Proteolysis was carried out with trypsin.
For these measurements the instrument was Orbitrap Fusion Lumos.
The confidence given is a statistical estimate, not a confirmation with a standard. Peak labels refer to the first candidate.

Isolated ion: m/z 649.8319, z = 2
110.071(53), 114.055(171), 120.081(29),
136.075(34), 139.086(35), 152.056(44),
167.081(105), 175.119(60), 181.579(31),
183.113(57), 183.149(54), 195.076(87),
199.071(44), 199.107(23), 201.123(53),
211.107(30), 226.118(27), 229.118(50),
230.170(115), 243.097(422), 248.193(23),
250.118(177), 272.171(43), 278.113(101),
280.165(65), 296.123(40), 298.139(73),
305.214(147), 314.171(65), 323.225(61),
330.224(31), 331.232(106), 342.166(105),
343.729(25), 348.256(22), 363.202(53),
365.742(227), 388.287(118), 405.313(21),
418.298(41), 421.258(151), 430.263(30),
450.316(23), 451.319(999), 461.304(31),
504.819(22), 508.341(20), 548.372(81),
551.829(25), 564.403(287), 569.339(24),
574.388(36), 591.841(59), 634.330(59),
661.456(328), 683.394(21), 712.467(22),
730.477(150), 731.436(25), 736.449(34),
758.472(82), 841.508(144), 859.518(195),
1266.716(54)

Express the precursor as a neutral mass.
1297.649 Da, obtained as 2 × (m/z − 1.00728).

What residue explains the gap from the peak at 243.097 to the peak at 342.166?
The residue mass of valine (V) is 99.068, which matches the gap of 99.069.

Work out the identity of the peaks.
451.32: y1, 243.10: b2, 661.46: y3, 564.40: y2, 365.74: y4-H3PO4++, 859.52: y5-H3PO4, 114.06: b1, 730.48: y4-H3PO4, 305.21: whole tag, 342.17: b3, 314.17: a3, 201.12: internal EV-CO, 229.12: internal EV, 430.26: y5-H3PO4++, 211.11: internal EV-H2O

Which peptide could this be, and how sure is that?
1) (+42.01)-AEVES(+79.97)PLK(+304.21): almost certain, 99%

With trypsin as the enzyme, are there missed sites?
Missed sites: 0.

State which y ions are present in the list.
y1, y2 and y3.

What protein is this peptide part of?
Conserved oligomeric Golgi complex subunit 4 (Cog4, Q8R1U1), residues 2 to 9.